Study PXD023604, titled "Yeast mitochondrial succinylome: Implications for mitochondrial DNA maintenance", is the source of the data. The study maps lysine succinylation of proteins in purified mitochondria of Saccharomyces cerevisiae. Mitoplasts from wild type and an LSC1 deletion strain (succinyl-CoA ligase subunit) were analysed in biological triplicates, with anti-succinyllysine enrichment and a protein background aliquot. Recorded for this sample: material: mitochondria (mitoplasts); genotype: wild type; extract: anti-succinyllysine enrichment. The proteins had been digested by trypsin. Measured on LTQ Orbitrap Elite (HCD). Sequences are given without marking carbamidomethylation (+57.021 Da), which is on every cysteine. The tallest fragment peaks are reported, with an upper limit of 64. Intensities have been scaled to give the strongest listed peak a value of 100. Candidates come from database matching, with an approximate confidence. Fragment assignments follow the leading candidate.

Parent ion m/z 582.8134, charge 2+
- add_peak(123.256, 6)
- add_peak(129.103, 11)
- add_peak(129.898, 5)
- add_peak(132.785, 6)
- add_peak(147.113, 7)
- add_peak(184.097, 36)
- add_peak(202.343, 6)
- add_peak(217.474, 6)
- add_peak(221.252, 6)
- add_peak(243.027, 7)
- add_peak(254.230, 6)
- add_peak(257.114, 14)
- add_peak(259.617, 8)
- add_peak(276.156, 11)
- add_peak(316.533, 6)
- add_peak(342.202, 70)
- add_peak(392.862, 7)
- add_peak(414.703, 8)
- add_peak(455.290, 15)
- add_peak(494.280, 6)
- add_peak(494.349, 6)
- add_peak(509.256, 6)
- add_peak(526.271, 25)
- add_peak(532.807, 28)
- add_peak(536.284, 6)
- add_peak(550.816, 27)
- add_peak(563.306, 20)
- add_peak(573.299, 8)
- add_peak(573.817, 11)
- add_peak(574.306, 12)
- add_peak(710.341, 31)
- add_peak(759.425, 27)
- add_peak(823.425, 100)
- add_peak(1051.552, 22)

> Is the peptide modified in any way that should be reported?
Yep: succinylation on K2 and oxidation on M4.

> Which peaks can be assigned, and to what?
147.11 [y1 +K], 276.16 [y2 +E], 563.31 [y5 +SSI], 710.34 [y6 +M[+15.9949]], 823.43 [y7 +I], 526.27 [y8²⁺ +K[+100.0160]], 342.20 [b2 +LK[+100.0160]], 455.29 [b3 +I], 129.10 [y1-H2O], 759.43 [y7-CH4SO], 550.82 [parent-CH4SO²⁺], 573.82 [parent-H2O²⁺], 574.31 [parent-NH3²⁺]

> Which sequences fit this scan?
1. LK[+100.0160]IM[+15.9949]SSIEK	0.99

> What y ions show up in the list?
y1, y2, y5, y6, y7 and y8.

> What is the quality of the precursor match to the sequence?
+1.3 ppm, based on a calculated m/z of 582.8127.

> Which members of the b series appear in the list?
b2 and b3.